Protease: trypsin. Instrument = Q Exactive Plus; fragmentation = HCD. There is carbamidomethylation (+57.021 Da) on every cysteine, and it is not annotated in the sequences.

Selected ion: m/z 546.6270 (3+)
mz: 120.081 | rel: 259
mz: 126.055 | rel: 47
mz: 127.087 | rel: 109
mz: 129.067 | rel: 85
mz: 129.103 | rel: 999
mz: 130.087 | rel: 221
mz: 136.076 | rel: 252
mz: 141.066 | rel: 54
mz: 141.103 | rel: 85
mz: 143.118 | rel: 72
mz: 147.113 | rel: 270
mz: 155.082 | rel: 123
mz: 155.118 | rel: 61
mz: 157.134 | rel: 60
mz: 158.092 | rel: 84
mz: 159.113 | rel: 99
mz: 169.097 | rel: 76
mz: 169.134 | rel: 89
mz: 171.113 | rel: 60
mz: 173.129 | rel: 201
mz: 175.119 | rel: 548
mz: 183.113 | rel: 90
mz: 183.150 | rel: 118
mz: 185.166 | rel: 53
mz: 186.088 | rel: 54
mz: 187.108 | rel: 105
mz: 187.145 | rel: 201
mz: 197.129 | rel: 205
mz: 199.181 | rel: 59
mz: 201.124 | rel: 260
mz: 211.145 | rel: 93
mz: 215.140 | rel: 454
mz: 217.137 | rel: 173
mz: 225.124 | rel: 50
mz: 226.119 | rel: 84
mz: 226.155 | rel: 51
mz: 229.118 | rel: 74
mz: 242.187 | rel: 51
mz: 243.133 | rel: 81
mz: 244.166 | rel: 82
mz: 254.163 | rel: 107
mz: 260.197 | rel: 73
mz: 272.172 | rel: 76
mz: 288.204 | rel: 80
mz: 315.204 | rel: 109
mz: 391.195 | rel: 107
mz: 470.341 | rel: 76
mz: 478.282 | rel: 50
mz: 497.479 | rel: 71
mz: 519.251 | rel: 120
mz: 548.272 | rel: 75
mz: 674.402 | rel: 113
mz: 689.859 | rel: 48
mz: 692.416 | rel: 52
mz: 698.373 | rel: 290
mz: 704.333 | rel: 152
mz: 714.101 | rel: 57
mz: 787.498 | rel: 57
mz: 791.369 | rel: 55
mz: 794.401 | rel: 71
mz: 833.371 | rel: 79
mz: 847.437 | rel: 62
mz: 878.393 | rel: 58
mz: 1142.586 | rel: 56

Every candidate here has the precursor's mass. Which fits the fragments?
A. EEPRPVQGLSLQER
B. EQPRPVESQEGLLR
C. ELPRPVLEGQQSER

C, namely ELPRPVLEGQQSER. In terms of matched b and y ions, the counts are 1 for A, 2 for B and 9 for C.

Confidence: 99%
Marked peaks: 158.092 (y1-NH3), 175.119 (y1), 215.140 (a2), 225.124 (b2-H2O), 243.133 (b2), 391.195 (y3), 478.282 (b4-H2O), 519.251 (y4), 674.402 (b6-H2O), 689.859 (y12-NH3++), 692.416 (b6), 698.373 (y12++), 704.333 (y6), 833.371 (y7), 1142.586 (y10)